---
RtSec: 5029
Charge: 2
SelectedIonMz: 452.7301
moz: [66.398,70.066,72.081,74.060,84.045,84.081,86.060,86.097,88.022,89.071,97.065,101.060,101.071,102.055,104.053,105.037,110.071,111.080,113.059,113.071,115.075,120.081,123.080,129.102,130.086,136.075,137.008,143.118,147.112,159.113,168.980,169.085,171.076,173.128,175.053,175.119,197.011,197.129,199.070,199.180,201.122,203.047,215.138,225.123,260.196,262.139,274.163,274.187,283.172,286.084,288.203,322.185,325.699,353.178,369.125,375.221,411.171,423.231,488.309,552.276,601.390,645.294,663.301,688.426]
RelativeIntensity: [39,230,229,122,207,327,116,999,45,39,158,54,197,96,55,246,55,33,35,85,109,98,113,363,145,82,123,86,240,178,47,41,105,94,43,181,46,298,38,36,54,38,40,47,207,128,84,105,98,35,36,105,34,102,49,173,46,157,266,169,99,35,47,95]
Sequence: (-17.03)-QLQETFR (0.98)
Modified residues: cyclisation to pyroglutamate on the N-terminus
Formula: C40H61N11O13
Mass error: +0.7 ppm
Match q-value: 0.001
Interpreted peaks: 74.060 -> immonium T | 84.045 -> a1+ | 86.097 -> immonium L/I | 101.071 -> immonium Q | 102.055 -> immonium E | 120.081 -> immonium F | 175.119 -> y1+ | 197.129 -> a2+ | 225.123 -> b2+ | 322.185 -> y2+ | 353.178 -> b3+ | 423.231 -> y3+ | 552.276 -> y4+ | 663.301 -> y5-NH3+

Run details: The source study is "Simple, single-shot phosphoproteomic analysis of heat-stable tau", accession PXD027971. Organisms in this study: Macaca mulatta and Rattus norvegicus. The sample: material: dorsolateral prefrontal cortex; time: 7 years of age; age group: young; extract: heat-stable fraction, total lysate (unenriched). The peptides result from digestion with trypsin. Run on Q Exactive.